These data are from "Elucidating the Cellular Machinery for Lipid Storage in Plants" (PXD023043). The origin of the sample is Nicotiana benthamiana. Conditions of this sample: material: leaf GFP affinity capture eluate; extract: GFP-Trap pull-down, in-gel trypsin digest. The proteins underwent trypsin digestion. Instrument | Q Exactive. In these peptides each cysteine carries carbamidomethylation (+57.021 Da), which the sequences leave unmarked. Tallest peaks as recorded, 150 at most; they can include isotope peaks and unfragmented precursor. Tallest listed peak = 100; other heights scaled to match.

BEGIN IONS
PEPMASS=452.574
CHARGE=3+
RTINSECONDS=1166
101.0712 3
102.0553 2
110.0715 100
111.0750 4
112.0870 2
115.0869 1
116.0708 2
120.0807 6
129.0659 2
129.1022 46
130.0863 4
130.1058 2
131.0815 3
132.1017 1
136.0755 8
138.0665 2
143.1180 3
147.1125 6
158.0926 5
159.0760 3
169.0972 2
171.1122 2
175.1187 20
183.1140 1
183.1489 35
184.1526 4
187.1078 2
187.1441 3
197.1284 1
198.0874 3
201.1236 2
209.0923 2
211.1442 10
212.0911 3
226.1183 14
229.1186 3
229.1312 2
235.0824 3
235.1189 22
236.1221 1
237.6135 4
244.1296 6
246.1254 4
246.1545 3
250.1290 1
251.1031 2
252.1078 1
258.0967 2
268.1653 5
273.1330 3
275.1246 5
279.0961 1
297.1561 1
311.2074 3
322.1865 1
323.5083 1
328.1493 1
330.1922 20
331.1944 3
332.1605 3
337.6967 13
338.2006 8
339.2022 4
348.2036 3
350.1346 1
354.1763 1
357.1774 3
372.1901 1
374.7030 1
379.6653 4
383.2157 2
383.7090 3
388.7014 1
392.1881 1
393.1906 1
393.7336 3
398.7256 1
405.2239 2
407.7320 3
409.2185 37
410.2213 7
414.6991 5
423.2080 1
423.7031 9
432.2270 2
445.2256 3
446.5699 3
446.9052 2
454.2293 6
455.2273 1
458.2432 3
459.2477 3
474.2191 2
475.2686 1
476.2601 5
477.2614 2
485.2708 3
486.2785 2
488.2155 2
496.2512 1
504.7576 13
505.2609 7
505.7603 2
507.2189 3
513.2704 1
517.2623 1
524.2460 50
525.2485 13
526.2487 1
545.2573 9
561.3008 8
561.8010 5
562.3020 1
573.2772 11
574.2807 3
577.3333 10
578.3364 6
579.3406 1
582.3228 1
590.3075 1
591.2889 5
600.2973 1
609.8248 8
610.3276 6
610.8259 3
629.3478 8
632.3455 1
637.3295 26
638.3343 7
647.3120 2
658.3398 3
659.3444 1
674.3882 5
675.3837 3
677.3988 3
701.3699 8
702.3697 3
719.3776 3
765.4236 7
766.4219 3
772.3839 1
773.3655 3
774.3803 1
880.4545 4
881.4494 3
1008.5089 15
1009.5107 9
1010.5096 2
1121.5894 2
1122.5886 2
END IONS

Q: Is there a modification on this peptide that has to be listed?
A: The answer is no.

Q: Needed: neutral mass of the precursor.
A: (m/z − 1.00728) × 3 = 1354.700 Da.

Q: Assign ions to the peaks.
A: {"175.1187": "y1", "246.1545": "y2", "409.2185": "y3", "524.2460": "y4", "637.3295": "y5", "765.4236": "y6", "383.2157": "y6²⁺", "880.4545": "y7", "1008.5089": "y9", "504.7576": "y9²⁺", "1121.5894": "y10", "561.3008": "y10²⁺", "609.8248": "y11²⁺", "235.1189": "b2", "348.2036": "b3", "405.2239": "b4", "476.2601": "b5", "591.2889": "b6", "719.3776": "b7", "158.0926": "y1-NH3", "229.1312": "y2-NH3", "392.1881": "y3-NH3", "507.2189": "y4-NH3", "374.7030": "y6-NH3²⁺", "330.1922": "b3-H2O", "573.2772": "b6-H2O", "701.3699": "b7-H2O", "407.7320": "b8-H2O²⁺", "446.5699": "parent-H2O³⁺", "101.0712": "internal GA-CO", "129.0659": "internal GA", "143.1180": "internal IG-CO", "171.1122": "internal IG", "183.1489": "internal PI-CO", "201.1236": "internal ID-CO", "211.1442": "internal PI", "229.1186": "internal ID", "244.1296": "internal DK", "251.1031": "internal DY-CO", "268.1653": "internal PIG", "279.0961": "internal DY", "339.2022": "internal PIGA", "350.1346": "internal DYA", "357.1774": "internal IGAD", "372.1901": "internal GADK", "454.2293": "internal PIGAD", "582.3228": "internal PIGADK", "110.0715": "H immonium", "112.0870": "R-NH3 immonium", "136.0755": "Y immonium", "111.0750": "H immonium M+1", "184.1526": "internal PI-CO M+1", "236.1221": "b2 M+1", "331.1944": "b3-H2O M+1", "410.2213": "y3 M+1", "446.9052": "parent-H2O³⁺ M+1", "477.2614": "b5 M+1", "505.2609": "y9²⁺ M+1", "505.7603": "y9²⁺ M+2", "525.2485": "y4 M+1", "526.2487": "y4 M+2", "561.8010": "y10²⁺ M+1", "562.3020": "y10²⁺ M+2", "574.2807": "b6-H2O M+1", "610.3276": "y11²⁺ M+1", "610.8259": "y11²⁺ M+2", "638.3343": "y5 M+1", "702.3697": "b7-H2O M+1", "766.4219": "y6 M+1", "1009.5107": "y9 M+1", "1010.5096": "y9 M+2", "1122.5886": "y10 M+1"}

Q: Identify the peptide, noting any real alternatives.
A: HPIGADKIDYAR
Posterior probability: 99%
Alternatives: none close